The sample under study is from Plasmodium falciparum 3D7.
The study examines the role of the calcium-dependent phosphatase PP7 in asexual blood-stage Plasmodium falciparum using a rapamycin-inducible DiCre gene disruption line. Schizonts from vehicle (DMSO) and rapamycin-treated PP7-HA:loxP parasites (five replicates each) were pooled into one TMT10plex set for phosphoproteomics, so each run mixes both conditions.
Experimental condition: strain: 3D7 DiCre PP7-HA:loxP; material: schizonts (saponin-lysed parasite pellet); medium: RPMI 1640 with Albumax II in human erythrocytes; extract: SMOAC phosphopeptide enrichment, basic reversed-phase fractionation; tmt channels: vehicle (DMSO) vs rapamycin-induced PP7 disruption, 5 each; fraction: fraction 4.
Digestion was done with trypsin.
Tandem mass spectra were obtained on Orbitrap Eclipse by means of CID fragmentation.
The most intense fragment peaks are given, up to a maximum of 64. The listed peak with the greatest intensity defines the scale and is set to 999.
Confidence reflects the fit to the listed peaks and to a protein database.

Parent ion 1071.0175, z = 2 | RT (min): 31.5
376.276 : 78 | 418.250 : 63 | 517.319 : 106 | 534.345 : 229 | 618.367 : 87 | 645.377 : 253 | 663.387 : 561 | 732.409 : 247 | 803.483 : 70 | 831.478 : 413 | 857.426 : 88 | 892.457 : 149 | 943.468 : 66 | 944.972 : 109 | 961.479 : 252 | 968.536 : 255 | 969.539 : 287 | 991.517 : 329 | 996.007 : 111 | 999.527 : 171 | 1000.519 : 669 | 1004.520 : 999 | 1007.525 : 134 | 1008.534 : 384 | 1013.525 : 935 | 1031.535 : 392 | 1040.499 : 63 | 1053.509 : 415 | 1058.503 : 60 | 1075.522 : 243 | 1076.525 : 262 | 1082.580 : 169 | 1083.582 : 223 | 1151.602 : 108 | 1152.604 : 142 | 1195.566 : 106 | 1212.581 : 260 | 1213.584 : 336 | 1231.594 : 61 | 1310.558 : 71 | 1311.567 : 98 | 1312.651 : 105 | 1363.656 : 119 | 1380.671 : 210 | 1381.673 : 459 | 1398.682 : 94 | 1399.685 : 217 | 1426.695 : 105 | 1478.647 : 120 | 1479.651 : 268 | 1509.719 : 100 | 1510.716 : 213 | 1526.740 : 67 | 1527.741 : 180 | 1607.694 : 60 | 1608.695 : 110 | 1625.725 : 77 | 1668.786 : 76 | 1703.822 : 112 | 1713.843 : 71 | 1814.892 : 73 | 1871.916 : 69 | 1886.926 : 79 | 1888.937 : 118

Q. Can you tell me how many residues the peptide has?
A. 15 residues in total.

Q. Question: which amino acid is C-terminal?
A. Lysine (K).

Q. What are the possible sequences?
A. [TMT6plex]-TSVTNVHNS[Phospho]NDEGTK[TMT6plex] (prob. 0.99)

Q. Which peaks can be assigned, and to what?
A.
663.387  y4
831.478  b6
1213.584  y9-H3PO4 M+1
969.539  b7 M+1
1076.525  y8-H3PO4 M+1
1212.581  y9-H3PO4
968.536  b7
645.377  y4-H2O
961.479  y7-H3PO4
732.409  b5
1075.522  y8-H3PO4
534.345  y3
1083.582  b8 M+1
1380.671  b11-H3PO4
1082.580  b8
892.457  y6
1152.604  b9-H3PO4 M+1
1478.647  b11
1608.695  b12 M+1
1151.602  b9-H3PO4
517.319  b3
1509.719  b12-H3PO4
1311.567  y9 M+1
618.367  b4
376.276  y1
1310.558  y9
803.483  a6
1526.740  y12-H3PO4
418.250  b2
1607.694  b12

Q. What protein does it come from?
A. Polyadenylate-binding protein-interacting protein 1, putative (PF3D7_1107300, Q8IIS9), residues 1651 to 1665.

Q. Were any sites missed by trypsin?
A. None were missed.